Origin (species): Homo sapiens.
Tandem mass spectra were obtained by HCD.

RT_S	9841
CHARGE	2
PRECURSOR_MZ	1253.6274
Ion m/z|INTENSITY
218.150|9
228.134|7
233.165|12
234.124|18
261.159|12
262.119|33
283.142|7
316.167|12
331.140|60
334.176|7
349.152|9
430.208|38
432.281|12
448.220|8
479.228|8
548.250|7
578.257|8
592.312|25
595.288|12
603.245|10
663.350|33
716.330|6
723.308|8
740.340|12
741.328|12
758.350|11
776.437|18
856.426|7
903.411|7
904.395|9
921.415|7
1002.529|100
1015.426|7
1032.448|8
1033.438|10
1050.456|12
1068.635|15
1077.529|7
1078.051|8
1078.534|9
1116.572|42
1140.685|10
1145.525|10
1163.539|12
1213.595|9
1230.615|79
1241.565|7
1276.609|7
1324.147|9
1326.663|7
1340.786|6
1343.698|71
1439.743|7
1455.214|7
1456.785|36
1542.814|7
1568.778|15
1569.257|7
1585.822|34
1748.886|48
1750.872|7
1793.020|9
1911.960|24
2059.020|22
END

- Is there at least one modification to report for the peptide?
  Reportable modification: yes; carbamidomethylation on C17.

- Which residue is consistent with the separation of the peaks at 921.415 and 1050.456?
  The difference is 129.041, which corresponds to glutamate (E), residue mass 129.043.

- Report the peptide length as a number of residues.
  Its length is 21 residues.

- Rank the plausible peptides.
  NFSVFYYEILNNPELAC[Carbamidomethyl]TLAK, confident, 99%

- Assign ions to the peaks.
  {"y2": 218.150, "LN internal": 228.134, "a2": 234.124, "b2": 262.119, "FSV-H2O internal": 316.167, "b3-H2O": 331.140, "FSV internal": 334.176, "b3": 349.152, "b4-H2O": 430.208, "y4": 432.281, "b4": 448.220, "b5-NH3": 578.257, "y5": 592.312, "b5": 595.288, "FYYE internal": 603.245, "y6": 663.350, "b6-H2O": 740.340, "b6-NH3": 741.328, "b6": 758.350, "y7": 776.437, "b7-H2O": 903.411, "b7-NH3": 904.395, "b7": 921.415, "y9": 1002.529, "b8-H2O": 1032.448, "b8-NH3": 1033.438, "b8": 1050.456, "y10": 1116.572, "b9-H2O": 1145.525, "b9": 1163.539, "y11-NH3": 1213.595, "y11": 1230.615, "y12-NH3": 1326.663, "y12": 1343.698, "y13": 1456.785, "y14": 1585.822, "y15": 1748.886, "y16": 1911.960, "y17": 2059.020}

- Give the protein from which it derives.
  14-3-3 protein theta (YWHAQ, P27348), residues 173 to 193.